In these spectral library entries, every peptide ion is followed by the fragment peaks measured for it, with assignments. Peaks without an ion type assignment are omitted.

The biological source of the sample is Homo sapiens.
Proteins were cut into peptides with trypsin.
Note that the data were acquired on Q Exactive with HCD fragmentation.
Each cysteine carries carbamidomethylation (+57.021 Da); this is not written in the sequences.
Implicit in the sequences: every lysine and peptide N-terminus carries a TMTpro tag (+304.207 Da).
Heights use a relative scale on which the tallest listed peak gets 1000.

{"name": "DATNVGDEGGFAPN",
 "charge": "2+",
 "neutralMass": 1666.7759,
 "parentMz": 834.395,
 "ms2": [[102.055, 26, "imm E"], [120.081, 258, "imm F"], [141.102, 44, "int. AP-CO"], [169.097, 65, "int. AP"], [173.056, 18, "int. GD"], [187.071, 19, "int. EG"], [213.087, 153, "y2-NH3"], [230.113, 1000, "y2"], [245.077, 22, "int. DE"], [262.118, 18, "int. GGF"], [272.124, 18, "int. VGD"], [301.150, 110, "y3"], [302.098, 34, "int. GDE"], [305.214, 24, "whole tag"], [359.117, 19, "int. GDEG"], [420.241, 139, "b1"], [463.283, 20, "a2"], [491.278, 102, "b2"], [564.330, 13, "a3"], [574.315, 33, "b3-H2O"], [592.326, 115, "b3"], [678.374, 38, "a4"], [688.358, 35, "b4-H2O"], [706.369, 386, "b4"], [777.442, 66, "a5"], [787.424, 13, "b5-H2O"], [805.437, 195, "b5"], [845.432, 13, "b6-NH3"], [862.458, 84, "b6"], [959.475, 13, "b7-H2O"], [960.461, 16, "b7-NH3"], [977.486, 145, "b7"], [1106.526, 42, "b8"], [1163.550, 31, "b9"], [1192.569, 13, "a10"], [1202.556, 17, "b10-H2O"], [1220.571, 114, "b10"], [1339.646, 55, "a11"], [1367.642, 43, "b11"]]}
How sure: confident

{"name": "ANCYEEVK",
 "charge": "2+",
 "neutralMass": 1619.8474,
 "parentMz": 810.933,
 "ms2": [[136.076, 122, "imm Y"], [305.214, 684, "whole tag"], [348.256, 515, "a1"], [376.251, 720, "b1"], [451.320, 1000, "y1"], [490.295, 245, "b2"], [550.388, 360, "y2"], [622.330, 180, "a3"], [650.326, 206, "b3"], [679.430, 212, "y3"], [785.391, 167, "a4"], [808.473, 149, "y4"], [813.388, 187, "b4"], [942.430, 347, "b5"], [971.539, 91, "y5"], [1043.484, 105, "a6"], [1071.473, 415, "b6"], [1170.539, 180, "b7"]]}
How sure: confident

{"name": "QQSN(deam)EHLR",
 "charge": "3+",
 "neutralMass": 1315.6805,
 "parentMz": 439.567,
 "ms2": [[101.071, 408, "imm Q"], [102.055, 109, "imm E"], [110.072, 842, "imm H"], [112.087, 39, "imm R-NH3"], [158.092, 89, "y1-NH3"], [175.119, 666, "y1"], [213.135, 338, "y3(2+)"], [223.155, 76, "int. HL-CO"], [249.098, 127, "int. EH-H2O"], [251.150, 119, "int. HL"], [267.109, 155, "int. EH"], [268.650, 112, "y4-H2O(2+)"], [271.176, 83, "y2-NH3"], [277.656, 37, "y4(2+)"], [288.203, 336, "y2"], [305.214, 592, "whole tag"], [335.169, 52, "y5(2+)"], [380.194, 70, "int. EHL"], [382.136, 58, "int. N(deam)EH"], [405.278, 279, "a1"], [408.235, 136, "y3-NH3"], [425.262, 505, "y3"], [433.273, 1000, "b1"], [469.166, 41, "int. SN(deam)EH"], [536.294, 111, "y4-H2O"], [537.277, 45, "y4-NH3"], [554.304, 506, "y4"], [561.333, 143, "b2"], [651.319, 54, "y5-H2O"], [652.304, 98, "y5-NH3"], [669.331, 396, "y5"], [738.352, 61, "y6-H2O"], [756.363, 283, "y6"], [867.400, 89, "y7-NH3"]]}
How sure: confident

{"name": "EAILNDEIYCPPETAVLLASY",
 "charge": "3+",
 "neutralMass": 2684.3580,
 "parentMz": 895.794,
 "ms2": [[102.055, 93, "imm E"], [136.076, 407, "imm Y"], [159.077, 62, "int. AS"], [182.081, 197, "y1"], [185.129, 38, "int. AI"], [195.113, 59, "int. PP"], [227.176, 46, "int. IL"], [228.134, 73, "int. LN"], [230.077, 126, "int. ND"], [245.077, 95, "int. DE"], [269.113, 137, "y2"], [272.162, 36, "int. TAV"], [305.215, 36, "whole tag"], [310.139, 36, "int. PET-H2O"], [324.155, 182, "int. PPE"], [328.149, 45, "int. PET"], [343.162, 119, "int. LND"], [359.120, 112, "int. NDE"], [399.188, 53, "int. PETA"], [425.203, 155, "int. PPET"], [434.258, 154, "b1"], [472.205, 46, "int. LNDE"], [496.241, 187, "int. PPETA"], [498.257, 63, "int. PETAV"], [505.294, 428, "b2"], [590.384, 86, "a3"], [595.310, 298, "int. PPETAV"], [618.379, 1000, "b3"], [731.463, 487, "b4"], [845.506, 131, "b5"], [960.533, 239, "b6"], [1061.585, 65, "a7"], [1089.576, 508, "b7"], [1202.662, 141, "b8"], [1525.757, 48, "b10"]]}
How sure: confident